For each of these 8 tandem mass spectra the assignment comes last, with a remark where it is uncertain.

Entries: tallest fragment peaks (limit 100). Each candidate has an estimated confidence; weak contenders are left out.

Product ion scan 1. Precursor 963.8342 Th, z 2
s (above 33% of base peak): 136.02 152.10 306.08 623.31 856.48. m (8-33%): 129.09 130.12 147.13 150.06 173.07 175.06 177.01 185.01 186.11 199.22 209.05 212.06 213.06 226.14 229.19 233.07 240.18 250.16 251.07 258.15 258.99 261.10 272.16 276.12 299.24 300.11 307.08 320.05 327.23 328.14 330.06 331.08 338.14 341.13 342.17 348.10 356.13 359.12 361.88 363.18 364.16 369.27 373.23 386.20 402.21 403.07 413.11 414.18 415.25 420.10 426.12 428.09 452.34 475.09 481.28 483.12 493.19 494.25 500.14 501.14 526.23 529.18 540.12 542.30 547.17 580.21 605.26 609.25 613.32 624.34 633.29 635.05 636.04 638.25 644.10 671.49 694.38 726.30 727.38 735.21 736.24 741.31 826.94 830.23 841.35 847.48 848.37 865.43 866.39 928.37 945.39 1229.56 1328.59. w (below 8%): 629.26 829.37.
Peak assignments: y1 +K 147.13; y2 +E 276.12; y3 +S 363.18; y4 +Y 526.23; y5 +P 623.31; y6 +C 726.30; y7 +D 841.35; y8 +S 928.37; y12++ 694.38; b3 +GS(ph)L 338.14; b5 +DS 540.12; y1-H2O 129.09; y1-NH3 130.12; y2-H2O 258.15; y5-H2O 605.26; b3-H3PO4 240.18; b3-H2O 320.05; a7 741.31; Y immonium 136.02; y5 13C 624.34
First choice: GS(ph)LDSDNDDSDCPYSEK
How sure: very likely, 85%
Not ruled out: GSLDS(ph)DNDDSDCPYSEK (long shot, 15%)
Modifications: phosphorylation on S2; Bond coverage: 10 of 16; Protein match: Electrogenic sodium bicarbonate cotransporter 1 (Slc4a4, O88343); Organism: Mus musculus

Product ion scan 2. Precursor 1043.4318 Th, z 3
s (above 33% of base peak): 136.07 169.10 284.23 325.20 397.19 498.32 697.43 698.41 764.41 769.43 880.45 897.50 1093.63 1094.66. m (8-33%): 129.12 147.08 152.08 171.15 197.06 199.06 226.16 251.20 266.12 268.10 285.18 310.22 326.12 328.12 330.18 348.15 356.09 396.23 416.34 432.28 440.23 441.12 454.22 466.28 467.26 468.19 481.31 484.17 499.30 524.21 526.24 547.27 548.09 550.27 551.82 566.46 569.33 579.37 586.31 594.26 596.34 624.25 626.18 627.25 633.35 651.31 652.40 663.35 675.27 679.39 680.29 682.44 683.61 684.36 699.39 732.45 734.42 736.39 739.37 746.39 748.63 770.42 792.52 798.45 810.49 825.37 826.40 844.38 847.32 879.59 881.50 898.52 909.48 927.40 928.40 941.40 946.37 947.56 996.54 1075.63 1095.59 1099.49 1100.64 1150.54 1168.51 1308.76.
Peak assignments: y1 +K 147.08; y2 +H 284.23; y3 +L 397.19; y4 +T 498.32; y5 +E 627.25; y6 +A 698.41; y7 +A 769.43; y8 +Q 897.50; y9 +V 996.54; y10 +P 1093.63; y13 +SGA 1308.76; b3 +TPE 328.12; b5 +EH 594.26; b6 +G 651.31; b7 +L 764.41; b8 +Y 927.40; b10 +DG 1099.49; b10++ 550.27; y1-H2O 129.12; y4-NH3 481.31; y8-NH3 880.45; y10-H2O 1075.63; b7-H2O 746.39; b8-H2O 909.48; b11-H3PO4 1168.51; b12-H3PO4++ 675.27; a2 171.15; a7 736.39; Y immonium 136.07; y4 13C 499.30; y6 13C 699.39; y7 13C 770.42; y8-NH3 13C 881.50; y8 13C 898.52; b8 13C 928.40; y10 13C 1094.66; b10 13C 1100.64
First choice: TPEEHGLYDGS(ph)T(ph)DEESGAPVQAAETLHK
How sure: toss-up, 45%
Not ruled out: TPEEHGLYDGST(ph)DEES(ph)GAPVQAAETLHK (long shot, 30%); TPEEHGLYDGS(ph)TDEES(ph)GAPVQAAETLHK (long shot, 20%)
Protein match: DNA repair protein XRCC4 (Xrcc4, Q924T3); Organism: Mus musculus

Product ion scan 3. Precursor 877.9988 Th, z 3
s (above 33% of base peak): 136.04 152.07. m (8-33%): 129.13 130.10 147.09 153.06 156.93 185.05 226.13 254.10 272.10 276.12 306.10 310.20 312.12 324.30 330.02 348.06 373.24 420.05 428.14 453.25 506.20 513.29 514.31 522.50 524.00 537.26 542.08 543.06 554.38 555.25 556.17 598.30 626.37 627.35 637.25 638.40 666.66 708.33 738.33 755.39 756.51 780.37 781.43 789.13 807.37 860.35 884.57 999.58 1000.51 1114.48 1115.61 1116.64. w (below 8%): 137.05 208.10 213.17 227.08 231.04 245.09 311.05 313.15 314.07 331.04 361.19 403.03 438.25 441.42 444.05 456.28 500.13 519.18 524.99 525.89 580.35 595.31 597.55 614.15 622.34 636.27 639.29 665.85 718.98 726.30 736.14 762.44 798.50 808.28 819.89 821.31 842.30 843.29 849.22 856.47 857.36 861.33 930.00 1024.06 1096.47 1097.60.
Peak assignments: y1 +K 147.09; y2 +E 276.12; y3 +P 373.24; b2 +RP 254.10; b5 +STA 513.29; b6 +I 626.37; b7 +E 755.39; b8 +E 884.57; b9 +D 999.58; b10 +D 1114.48; b11++ +E 622.34; y4-H3PO4 456.28; b7-NH3 738.33; a2 226.13; a8 856.47; a1 or y1-H2O 129.13; b6 13C 627.35; b7 13C 756.51; b10 13C 1115.61
First choice: RPSTAIEEDDEDSPS(ph)ECHT(ph)PEK
How sure: toss-up, 50%
Not ruled out: RPSTAIEEDDEDS(ph)PSECHT(ph)PEK (toss-up, 40%); RPSTAIEEDDEDS(ph)PS(ph)ECHTPEK (long shot, 5%)
Protein match: Apoptosis-resistant E3 ubiquitin protein ligase 1 (Arel1, Q8CHG5); Organism: Mus musculus

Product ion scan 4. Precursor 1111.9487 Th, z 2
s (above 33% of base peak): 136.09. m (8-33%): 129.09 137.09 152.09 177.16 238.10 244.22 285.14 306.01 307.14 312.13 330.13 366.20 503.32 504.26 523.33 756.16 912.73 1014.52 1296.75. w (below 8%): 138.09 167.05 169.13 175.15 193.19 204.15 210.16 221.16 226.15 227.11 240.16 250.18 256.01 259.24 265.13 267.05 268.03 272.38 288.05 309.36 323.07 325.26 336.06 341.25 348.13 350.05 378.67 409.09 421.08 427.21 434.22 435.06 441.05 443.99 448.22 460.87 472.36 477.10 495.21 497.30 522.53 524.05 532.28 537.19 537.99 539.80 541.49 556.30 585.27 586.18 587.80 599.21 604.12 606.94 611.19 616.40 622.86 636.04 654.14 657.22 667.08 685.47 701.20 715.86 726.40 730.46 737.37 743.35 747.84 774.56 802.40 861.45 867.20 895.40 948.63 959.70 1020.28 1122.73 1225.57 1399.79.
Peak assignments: y1 +R 175.15; y5 503.32; y6 +L 616.40; y8 +AS 774.56; y9 +S 861.45; y10 +S 948.63; y12 +SS 1122.73; y14 +SS 1296.75; y15 +C 1399.79; b10 1014.52; y7-H2O 685.47; b3-H3PO4 285.14; b3-NH3 366.20; b8-H3PO4 726.40; a5 523.33; y5 13C 504.26
First choice: SQS(ph)PAASDCSSSSSSASLPSSGR
How sure: toss-up, 45%
Not ruled out: S(ph)QSPAASDCSSSSSSASLPSSGR (toss-up, 45%)
Protein match: BAG family molecular chaperone regulator 3 (Bag3, Q9JLV1); Organism: Mus musculus

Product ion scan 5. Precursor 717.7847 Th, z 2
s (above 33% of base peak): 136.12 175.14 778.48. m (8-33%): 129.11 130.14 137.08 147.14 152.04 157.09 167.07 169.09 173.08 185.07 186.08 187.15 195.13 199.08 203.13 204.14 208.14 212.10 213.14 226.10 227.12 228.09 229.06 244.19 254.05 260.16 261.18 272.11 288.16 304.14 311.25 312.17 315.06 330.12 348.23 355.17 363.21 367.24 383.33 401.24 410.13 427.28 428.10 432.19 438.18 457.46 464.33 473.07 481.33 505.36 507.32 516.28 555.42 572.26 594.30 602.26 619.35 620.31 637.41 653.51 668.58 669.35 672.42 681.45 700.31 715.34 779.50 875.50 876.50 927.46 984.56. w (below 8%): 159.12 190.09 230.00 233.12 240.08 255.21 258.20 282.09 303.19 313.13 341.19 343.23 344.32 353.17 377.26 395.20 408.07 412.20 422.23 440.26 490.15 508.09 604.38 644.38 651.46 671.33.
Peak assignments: y1 +K 147.14; y2 +G 204.14; y3 +Y 367.24; y4 +N 481.33; y5 +L 594.30; y6 +S 681.45; y6++ 341.19; y7 +P 778.48; y8 +P 875.50; b2 +DS 203.13; y1-H2O 129.11; b2-H2O 185.07; b3-H2O 288.16; a2 175.14; Y immonium 136.12; y7 13C 779.50; y8 13C 876.50
First choice: DSCSS(ph)PPSLNYGK
How sure: likely, 70%
Not ruled out: DSCS(ph)SPPSLNYGK (long shot, 25%)
Protein match: Protein Shroom2 (Shroom2, A2ALU4); Organism: Mus musculus

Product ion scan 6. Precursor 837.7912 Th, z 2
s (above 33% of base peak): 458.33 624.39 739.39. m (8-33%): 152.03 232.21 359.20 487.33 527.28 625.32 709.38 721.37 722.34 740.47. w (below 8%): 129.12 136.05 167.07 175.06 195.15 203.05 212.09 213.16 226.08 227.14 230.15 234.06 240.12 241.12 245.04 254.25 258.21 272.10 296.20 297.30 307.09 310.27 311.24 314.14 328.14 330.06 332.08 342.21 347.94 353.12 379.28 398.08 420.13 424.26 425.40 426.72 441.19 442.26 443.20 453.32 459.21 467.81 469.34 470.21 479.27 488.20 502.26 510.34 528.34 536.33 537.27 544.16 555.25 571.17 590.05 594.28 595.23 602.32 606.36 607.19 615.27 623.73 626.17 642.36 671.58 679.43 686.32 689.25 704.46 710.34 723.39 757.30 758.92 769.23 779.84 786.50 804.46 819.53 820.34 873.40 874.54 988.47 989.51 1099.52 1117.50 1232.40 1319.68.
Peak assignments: no assignments
First choice: no reliable match

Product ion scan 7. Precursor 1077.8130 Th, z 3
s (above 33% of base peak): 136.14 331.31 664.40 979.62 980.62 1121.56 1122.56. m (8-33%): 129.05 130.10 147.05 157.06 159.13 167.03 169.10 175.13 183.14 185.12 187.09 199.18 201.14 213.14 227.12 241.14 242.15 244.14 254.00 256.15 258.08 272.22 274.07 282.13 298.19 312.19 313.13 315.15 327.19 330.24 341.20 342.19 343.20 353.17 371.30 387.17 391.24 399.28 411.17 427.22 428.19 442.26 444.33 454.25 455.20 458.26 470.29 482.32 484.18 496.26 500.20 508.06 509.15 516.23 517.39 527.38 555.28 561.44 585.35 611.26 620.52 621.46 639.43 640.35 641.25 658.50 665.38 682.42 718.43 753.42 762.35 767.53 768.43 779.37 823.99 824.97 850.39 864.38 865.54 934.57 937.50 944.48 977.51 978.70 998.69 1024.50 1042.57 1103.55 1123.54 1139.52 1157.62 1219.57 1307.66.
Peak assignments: y1 +R 175.13; y3 +SE 391.24; y6 +FGS(ph) 762.35; y11 1219.57; b2 +AI 185.12; b3 +A 256.15; b5 +EG 442.26; b6 +I 555.28; b11 1042.57; b12 +D 1157.62; y6-H3PO4 664.40; y7-H3PO4 779.37; y8-H3PO4 850.39; y9-H3PO4 937.50; y11-H3PO4 1121.56; y13-H3PO4 1307.66; b8-H2O 753.42; a2 or y1-H2O 157.06; y10-H3PO4 or b11-H2O 1024.50; y6-H3PO4 13C 665.38
First choice: AIAEGISELSADLLQGEEGEPSSADFGS(ph)SER
How sure: very likely, 85%
Not ruled out: AIAEGISELSADLLQGEEGEPSSADFGSS(ph)ER (long shot, 10%)
Modifications: phosphorylation on S28; Bond coverage: 10 of 30; Protein match: Rho GTPase-activating protein 27 (Arhgap27, A2AB59); Organism: Mus musculus

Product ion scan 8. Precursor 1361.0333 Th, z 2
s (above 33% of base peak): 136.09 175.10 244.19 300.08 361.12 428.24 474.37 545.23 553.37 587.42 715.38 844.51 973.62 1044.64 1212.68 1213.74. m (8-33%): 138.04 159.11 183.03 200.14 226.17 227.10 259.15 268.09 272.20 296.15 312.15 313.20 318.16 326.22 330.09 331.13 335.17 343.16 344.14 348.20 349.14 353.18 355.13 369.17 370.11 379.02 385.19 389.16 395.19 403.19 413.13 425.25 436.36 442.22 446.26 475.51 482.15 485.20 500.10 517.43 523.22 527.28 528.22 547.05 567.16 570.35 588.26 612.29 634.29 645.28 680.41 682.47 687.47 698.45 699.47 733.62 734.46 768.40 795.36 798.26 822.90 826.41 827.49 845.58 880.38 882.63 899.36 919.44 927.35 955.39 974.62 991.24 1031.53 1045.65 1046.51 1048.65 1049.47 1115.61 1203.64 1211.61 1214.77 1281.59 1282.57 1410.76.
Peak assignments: no assignments
First choice: no peptide assigned

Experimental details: The sample under study is from Mus musculus. Run on Orbitrap Fusion Lumos. Low-resolution MS/MS; allow 0.5 m/z on fragment masses.